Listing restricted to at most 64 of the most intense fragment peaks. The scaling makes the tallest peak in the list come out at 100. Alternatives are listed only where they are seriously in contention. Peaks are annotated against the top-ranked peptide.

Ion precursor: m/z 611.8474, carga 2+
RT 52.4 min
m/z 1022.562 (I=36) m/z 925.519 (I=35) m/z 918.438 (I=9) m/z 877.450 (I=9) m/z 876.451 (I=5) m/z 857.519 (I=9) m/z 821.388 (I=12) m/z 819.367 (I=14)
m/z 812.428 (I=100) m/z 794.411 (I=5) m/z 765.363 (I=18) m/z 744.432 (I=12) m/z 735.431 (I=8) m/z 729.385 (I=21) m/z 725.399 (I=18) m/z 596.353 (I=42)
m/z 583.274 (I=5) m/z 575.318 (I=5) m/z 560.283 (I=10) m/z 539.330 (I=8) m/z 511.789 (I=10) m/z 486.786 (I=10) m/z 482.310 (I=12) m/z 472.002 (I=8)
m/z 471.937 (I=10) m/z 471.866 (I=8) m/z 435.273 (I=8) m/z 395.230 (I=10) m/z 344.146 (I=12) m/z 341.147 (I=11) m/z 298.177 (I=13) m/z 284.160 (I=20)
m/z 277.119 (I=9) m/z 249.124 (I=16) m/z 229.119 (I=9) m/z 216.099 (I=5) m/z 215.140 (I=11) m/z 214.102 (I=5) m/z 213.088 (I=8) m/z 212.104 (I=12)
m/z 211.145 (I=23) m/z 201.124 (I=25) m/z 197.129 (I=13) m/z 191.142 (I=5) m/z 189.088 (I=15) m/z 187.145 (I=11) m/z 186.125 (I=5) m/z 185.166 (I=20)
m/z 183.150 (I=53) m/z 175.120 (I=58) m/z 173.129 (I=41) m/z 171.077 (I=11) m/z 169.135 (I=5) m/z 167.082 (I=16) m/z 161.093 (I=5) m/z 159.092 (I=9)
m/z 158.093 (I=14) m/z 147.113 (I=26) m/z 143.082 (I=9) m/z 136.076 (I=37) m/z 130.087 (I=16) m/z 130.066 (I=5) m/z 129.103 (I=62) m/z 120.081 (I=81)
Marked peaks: 158.093 y1-NH3; 173.129 a2; 175.120 y1; 201.124 b2; 212.104 GGP internal; 298.177 b3; 341.147 EGGP internal; 482.310 y4; 511.789 y10++; 539.330 y5; 596.353 y6; 725.399 y7; 794.411 y8-H2O; 812.428 y8; 925.519 y9; 1022.562 y10
Shortlist:
1. SLPLSEGGPPLR (99%)
Modifications: none; Elemental formula: C54H91N15O17; Calculated mass: 1221.6717 Da; Matched intensity: 38%; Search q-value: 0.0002; Source protein: Msx2-interacting protein (SPEN, Q96T58); Order not fixed by the main ion series: S1-L2, P9-L11

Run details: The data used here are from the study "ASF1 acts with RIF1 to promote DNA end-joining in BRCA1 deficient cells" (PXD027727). Sample origin: Homo sapiens. Sample details: strain: HEK293T; material: cells; genotype: SFB tag knock-in at endogenous RIF1 N-terminus; treatment: bait: SFB-RIF1; extract: chromatin fraction, tandem affinity purification. Proteins were subjected to digestion with trypsin. The instrument was Q Exactive HF, and the fragmentation method was HCD.